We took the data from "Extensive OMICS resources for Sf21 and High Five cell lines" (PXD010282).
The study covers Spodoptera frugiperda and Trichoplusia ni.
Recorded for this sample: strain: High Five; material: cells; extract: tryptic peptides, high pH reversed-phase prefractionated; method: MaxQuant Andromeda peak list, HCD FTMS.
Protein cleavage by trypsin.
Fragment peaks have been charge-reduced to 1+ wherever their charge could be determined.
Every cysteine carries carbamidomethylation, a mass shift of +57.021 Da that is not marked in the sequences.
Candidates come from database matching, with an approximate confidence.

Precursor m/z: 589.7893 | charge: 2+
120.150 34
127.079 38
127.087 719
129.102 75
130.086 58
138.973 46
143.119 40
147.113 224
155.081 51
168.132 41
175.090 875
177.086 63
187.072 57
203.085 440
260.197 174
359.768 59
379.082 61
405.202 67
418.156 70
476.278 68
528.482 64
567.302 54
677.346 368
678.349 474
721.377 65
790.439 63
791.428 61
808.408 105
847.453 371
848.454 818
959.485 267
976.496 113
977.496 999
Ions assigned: y1 +K (147.113); y2 +I (260.197); y6 (677.346); y7 +L (790.439); y8 +G (847.453); y9 +E (976.496); b2 +AM (203.085); y1-H2O (129.102); y1-NH3 (130.086); a2 (175.090); internal EG (187.072); internal SNTD (418.156)
Top candidate: AMEGLSNTDIK
Confidence: 99%
Also possible: none close
PTMs: none
Molecular formula: C48H83N13O19S
Calculated mass: 1177.5649 Da
Precursor mass error: -0.7 ppm
Bond coverage: 6 of 10